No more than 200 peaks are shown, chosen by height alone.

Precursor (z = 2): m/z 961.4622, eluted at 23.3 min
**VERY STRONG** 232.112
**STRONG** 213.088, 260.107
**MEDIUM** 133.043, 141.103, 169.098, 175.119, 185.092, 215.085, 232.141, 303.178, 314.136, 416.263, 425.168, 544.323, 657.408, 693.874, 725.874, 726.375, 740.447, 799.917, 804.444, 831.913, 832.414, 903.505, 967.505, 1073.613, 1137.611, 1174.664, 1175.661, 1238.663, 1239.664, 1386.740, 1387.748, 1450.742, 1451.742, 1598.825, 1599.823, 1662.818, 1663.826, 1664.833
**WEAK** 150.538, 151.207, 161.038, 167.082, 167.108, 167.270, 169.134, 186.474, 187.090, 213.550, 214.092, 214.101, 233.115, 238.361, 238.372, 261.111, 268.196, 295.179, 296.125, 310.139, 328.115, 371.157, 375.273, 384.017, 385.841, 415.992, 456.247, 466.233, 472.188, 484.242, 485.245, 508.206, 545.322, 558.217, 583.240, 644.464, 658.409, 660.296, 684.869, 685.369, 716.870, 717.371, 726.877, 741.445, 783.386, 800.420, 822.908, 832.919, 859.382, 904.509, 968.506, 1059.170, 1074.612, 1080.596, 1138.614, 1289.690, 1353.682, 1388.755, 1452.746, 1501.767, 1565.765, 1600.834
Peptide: C[Carbamidomethyl]VPDPDTGLYM[Oxidation]LQLAGR
Match confidence: 0.99
PTMs: carbamidomethylation on C1 and oxidation on M11; Theoretical neutral mass: 1920.9074 Da; Backbone bonds with an ion: 15 of 16; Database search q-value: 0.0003; Protein: Epiplakin (EPPK1, P58107); Protein's organism: Homo sapiens; Measured neutral mass: 1920.910 Da
Explained peaks:
133.04: a1
175.12: y1
185.09: internal PD-CO
213.09: internal PD
214.09: internal PD 13C
232.11: a2
232.14: y2
233.12: a2 13C
260.11: b2
261.11: b2 13C
296.13: internal PDT-H2O
303.18: y3
310.14: internal PDP
314.14: internal PDT
328.12: internal DPD
371.16: internal PDTG
416.26: y4
425.17: internal PDPD
472.19: b4
484.24: internal PDTGL
485.25: internal PDTGL 13C
544.32: y5
545.32: y5 13C
583.24: internal PDPDTG
657.41: y6
658.41: y6 13C
693.87: y13-CH4SO++
716.87: y13-H2O++
717.37: y13-H2O++ 13C
725.87: y13++
726.38: y13++ 13C
726.88: y13++ 13C2
740.45: y7-CH4SO
741.45: y7-CH4SO 13C
783.39: y14++
799.92: y15-CH4SO++
800.42: y15-CH4SO++ 13C
804.44: y7
822.91: y15-H2O++
831.91: y15++
832.41: y15++ 13C
832.92: y15++ 13C2
903.51: y8-CH4SO
904.51: y8-CH4SO 13C
967.51: y8
968.51: y8 13C
1073.61: y10-CH4SO
1074.61: y10-CH4SO 13C
1080.60: y9
1137.61: y10
1138.61: y10 13C
1174.66: y11-CH4SO
1175.66: y11-CH4SO 13C
1238.66: y11
1239.66: y11 13C
1289.69: y12-CH4SO
1353.68: y12
1386.74: y13-CH4SO
1387.75: y13-CH4SO 13C
1388.76: y13-CH4SO 13C2
1450.74: y13
1451.74: y13 13C
1452.75: y13 13C2
1501.77: y14-CH4SO
1565.77: y14
1598.83: y15-CH4SO
1599.82: y15-CH4SO 13C
1600.83: y15-CH4SO 13C2
1662.82: y15
1663.83: y15 13C
1664.83: y15 13C2

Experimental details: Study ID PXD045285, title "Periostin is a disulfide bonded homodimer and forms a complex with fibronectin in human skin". Material from Homo sapiens was analysed. Experimental condition: material: skin; fraction: upper gel band. The peptides result from digestion with trypsin. Tandem mass spectra were obtained on Orbitrap Eclipse by means of HCD fragmentation.